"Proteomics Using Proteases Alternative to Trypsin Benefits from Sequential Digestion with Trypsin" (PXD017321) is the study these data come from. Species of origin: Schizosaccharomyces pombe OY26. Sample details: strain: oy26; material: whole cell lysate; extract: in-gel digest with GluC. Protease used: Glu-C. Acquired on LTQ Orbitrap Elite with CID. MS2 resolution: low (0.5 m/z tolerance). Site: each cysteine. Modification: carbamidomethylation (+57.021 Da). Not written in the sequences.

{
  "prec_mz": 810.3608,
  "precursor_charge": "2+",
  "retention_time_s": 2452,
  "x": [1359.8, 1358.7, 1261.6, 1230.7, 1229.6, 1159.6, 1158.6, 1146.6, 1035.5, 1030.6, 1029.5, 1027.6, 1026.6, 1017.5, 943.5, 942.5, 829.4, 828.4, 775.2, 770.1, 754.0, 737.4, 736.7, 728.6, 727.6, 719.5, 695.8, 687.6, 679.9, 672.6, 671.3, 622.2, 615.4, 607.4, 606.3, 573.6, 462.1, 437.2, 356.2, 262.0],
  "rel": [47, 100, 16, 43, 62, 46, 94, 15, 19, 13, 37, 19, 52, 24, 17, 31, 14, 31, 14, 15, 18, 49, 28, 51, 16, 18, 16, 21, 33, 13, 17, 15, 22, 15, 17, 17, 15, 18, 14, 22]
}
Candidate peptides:
1. VIEDQSRNSEAENE (high)
Formula: C63H102N20O30; Intensity explained: 63%; Protein match: Ribosome quality control complex subunit 2 (mtr1, Q9USN8); Precursor neutral mass: 1618.707 Da; Residues the ladder does not order: V1-Q5, S6-R7, N13-E14
Fragment ions: {"262.0": "y2+", "462.1": "y4+", "615.4": "b11++", "679.9": "b12++", "775.2": "y7-NH3+", "828.4": "b7+", "829.4": "b7+ M+1", "942.5": "b8+", "943.5": "b8+ M+1", "1017.5": "y9-H2O+", "1029.5": "b9+", "1030.6": "b9+ M+1", "1035.5": "y9+", "1146.6": "y10-NH3+", "1158.6": "b10+", "1159.6": "b10+ M+1", "1229.6": "b11+", "1230.7": "b11+ M+1", "1261.6": "y11-NH3+", "1358.7": "b12+", "1359.8": "b12+ M+1"}